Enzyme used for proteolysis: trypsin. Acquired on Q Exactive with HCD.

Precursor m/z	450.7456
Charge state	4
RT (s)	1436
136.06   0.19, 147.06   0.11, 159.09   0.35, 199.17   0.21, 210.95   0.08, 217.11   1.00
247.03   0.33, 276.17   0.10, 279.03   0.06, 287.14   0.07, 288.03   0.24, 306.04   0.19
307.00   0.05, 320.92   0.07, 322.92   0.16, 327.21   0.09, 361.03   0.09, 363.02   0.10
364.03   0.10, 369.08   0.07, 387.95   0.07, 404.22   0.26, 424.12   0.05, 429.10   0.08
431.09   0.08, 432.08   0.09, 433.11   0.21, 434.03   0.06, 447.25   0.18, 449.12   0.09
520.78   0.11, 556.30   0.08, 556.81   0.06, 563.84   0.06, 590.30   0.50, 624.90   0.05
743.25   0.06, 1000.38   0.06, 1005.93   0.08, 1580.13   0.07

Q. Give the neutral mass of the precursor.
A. 1798.953 Da, which is the difference m/z − 1.00728 multiplied by 4.

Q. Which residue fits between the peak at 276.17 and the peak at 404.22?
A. Gap: 128.05 | Match: glutamine (Q) | Residue mass: 128.06

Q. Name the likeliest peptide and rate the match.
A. RGIPKPEDFAVWQTR
Reliability: confident
Other possibilities: none

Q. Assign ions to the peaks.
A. 276.17: y2, 404.22: y3, 590.30: y4, 327.21: b3, 447.25: b8++, 520.78: b9++, 556.30: b10++, 287.14: y4-NH3++, 159.09: imm. W

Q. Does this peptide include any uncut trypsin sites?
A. It contains 1, located after R1.

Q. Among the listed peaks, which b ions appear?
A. b3, b8, b9 and b10.

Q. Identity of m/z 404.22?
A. The peak at m/z 404.22 is assigned to y3, which represents the last 3 residues (QTR), charge 1+.